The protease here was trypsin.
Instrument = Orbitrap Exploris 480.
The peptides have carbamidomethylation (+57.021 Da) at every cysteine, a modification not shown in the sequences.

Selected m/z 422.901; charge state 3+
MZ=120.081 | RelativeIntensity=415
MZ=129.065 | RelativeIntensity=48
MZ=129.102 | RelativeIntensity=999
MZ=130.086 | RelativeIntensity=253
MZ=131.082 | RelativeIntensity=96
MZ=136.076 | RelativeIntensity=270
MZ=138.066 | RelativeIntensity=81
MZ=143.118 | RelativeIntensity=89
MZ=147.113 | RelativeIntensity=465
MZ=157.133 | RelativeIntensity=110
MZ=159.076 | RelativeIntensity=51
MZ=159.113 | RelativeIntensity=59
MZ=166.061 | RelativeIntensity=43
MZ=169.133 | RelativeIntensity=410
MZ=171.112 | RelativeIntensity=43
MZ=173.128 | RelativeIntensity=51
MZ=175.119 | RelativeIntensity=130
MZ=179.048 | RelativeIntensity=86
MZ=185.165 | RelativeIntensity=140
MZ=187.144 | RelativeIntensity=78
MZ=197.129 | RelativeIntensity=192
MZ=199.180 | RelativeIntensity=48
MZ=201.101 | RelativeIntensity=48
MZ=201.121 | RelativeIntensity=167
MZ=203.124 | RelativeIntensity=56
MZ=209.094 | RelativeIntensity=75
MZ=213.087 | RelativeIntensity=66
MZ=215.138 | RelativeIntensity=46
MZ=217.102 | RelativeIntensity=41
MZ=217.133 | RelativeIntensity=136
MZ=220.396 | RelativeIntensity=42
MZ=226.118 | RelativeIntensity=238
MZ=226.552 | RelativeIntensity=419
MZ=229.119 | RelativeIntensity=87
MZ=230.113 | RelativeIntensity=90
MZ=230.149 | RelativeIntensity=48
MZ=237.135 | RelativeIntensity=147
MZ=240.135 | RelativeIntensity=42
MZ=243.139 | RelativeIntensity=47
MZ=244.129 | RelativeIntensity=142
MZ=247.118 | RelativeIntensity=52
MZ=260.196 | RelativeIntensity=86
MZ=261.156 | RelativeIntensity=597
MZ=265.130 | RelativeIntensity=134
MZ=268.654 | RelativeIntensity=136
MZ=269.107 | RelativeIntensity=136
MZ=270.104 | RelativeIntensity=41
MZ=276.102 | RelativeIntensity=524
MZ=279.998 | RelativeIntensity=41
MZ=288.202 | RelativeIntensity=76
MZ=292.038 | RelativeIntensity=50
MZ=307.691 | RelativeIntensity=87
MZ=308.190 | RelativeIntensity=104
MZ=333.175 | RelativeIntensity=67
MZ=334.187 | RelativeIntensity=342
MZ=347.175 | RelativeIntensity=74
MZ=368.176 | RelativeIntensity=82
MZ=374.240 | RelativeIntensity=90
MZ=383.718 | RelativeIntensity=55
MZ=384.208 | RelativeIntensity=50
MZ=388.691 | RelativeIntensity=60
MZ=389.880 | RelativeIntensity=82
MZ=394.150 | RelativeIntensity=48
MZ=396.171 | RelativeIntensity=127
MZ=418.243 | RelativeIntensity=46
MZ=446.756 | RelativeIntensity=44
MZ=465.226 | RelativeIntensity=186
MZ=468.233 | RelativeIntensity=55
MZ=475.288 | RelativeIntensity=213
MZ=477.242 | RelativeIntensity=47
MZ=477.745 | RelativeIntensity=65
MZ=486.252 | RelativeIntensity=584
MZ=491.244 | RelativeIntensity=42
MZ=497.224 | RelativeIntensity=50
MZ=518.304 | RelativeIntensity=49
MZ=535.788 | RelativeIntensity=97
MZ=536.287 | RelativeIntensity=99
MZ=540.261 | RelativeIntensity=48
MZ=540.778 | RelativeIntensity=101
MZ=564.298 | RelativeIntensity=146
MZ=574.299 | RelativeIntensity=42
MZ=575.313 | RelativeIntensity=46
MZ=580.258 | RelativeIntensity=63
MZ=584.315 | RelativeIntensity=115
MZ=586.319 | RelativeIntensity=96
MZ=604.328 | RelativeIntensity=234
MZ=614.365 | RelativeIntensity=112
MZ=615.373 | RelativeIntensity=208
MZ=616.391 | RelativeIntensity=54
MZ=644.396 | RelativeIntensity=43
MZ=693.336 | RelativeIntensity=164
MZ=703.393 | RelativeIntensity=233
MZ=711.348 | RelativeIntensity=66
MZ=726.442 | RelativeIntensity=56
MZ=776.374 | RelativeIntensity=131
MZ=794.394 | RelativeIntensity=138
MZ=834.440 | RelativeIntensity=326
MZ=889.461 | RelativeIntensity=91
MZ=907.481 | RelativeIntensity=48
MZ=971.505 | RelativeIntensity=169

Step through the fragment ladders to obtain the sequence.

For precursor m/z 422.901 and charge 3+: neutral mass 1265.681 Da.

y series, C-terminal residue first, counted from water plus a proton (19.018):
y1 147.113: +128.095 = K
y2 261.156: +114.043 = N
y3 374.240: +113.084 = L/I
y4 475.288: +101.048 = T
y5 604.328: +129.040 = E
y6 703.393: +99.065 = V
y7 834.440: +131.047 = M
y8 971.505: +137.065 = H
What remains between the final y ion and the whole peptide (MH+)? 295.18 = an unassigned stretch

b series, read from the N-terminus, starting from a proton (1.007):
b2 197.129: +196.122 = tentatively P + V, order unknown
b? 564.298: +367.169 = an unassigned stretch

b 197.129 plus y 971.505 differs from the neutral mass plus two protons by 99.06 = V

Result: <gap 196.122>VHMVETLNK, incomplete where a mass is shown. Mass does not tell L from I, so L stands for either.

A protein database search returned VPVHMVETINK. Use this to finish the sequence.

VP weighs 196.121, for the gap of 196.122.
Peptide mass: 1265.680 Da (calculated).

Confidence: confident
Fragment assignments: y1 +K (147.113); y2 +N (261.156); y2²⁺ (131.082); y3 +I (374.240); y4 +T (475.288); y5 +E (604.328); y6 +V (703.393); y7 +M (834.440); y8 +H (971.505); y8²⁺ (486.252); y9²⁺ +V (535.788); y10²⁺ +P (584.315); y10³⁺ (389.880); b2 +VP (197.129); b4²⁺ +VH (217.133); b5 +M (564.298); y1-H2O (129.102); y1-NH3 (130.086); y2-NH3 (244.129); y5-H2O (586.319); y8-H2O²⁺ (477.242); y8-NH3²⁺ (477.745); y10-H2O²⁺ (575.313); a2 (169.133); internal-PVH (334.187); internal-VHM (368.176); internal-PVHM (465.226); internal-PVHMVE (693.336); y9²⁺ iso1 (536.287)